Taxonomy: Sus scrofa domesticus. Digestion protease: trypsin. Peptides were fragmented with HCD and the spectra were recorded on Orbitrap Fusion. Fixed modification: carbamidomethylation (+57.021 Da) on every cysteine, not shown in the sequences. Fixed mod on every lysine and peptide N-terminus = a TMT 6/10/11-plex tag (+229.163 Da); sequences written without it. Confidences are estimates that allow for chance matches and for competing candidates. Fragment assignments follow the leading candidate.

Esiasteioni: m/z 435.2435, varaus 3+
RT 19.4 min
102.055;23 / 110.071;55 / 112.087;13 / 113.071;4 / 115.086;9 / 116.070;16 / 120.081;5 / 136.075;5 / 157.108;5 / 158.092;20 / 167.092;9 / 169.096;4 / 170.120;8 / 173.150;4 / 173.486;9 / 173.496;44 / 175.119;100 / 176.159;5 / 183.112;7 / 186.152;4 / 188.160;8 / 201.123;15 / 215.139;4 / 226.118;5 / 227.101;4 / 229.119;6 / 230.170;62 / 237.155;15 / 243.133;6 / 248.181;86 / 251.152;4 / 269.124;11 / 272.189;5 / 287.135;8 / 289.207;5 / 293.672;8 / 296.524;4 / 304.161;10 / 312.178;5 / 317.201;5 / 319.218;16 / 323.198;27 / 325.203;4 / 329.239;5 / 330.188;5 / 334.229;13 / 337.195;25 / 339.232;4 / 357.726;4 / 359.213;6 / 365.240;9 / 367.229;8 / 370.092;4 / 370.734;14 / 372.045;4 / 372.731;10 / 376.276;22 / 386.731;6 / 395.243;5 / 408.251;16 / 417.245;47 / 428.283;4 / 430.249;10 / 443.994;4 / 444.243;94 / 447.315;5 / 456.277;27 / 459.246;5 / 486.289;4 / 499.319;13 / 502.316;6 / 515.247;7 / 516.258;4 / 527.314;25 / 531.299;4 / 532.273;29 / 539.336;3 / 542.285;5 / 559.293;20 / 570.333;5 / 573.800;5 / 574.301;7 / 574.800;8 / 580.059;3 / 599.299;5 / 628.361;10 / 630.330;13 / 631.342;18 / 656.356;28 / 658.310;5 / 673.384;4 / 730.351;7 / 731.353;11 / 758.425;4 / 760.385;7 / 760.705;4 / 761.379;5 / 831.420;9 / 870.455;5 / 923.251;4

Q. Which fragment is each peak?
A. 175.119 (y1), 444.243 (b6 2+), 230.170 (cleaved tag), 417.245 (y3), 532.273 (y4), 656.356 (b4-NH3), 456.277 (b2-NH3), 527.314 (b3-NH3), 337.195 (b4 2+), 102.055 (E immonium), 158.092 (y1-NH3), 631.342 (y5), 237.155 (b2 2+), 112.087 (R-NH3 immonium), 304.161 (y2), 831.420 (y7), 287.135 (y2-NH3), 760.385 (y6), 515.247 (y4-NH3), 386.731 (b5 2+), 157.108 (y1-H2O), 289.207 (a1), 317.201 (b1), 870.455 (b6-NH3), 673.384 (b4)

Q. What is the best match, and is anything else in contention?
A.
1. SRAEVDLER	high, 99%

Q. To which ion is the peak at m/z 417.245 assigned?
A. The peak at m/z 417.245 is y3: the last 3 residues (LER), charge 1+.

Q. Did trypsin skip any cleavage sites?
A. Cleavage was missed after R2, for a total of 1.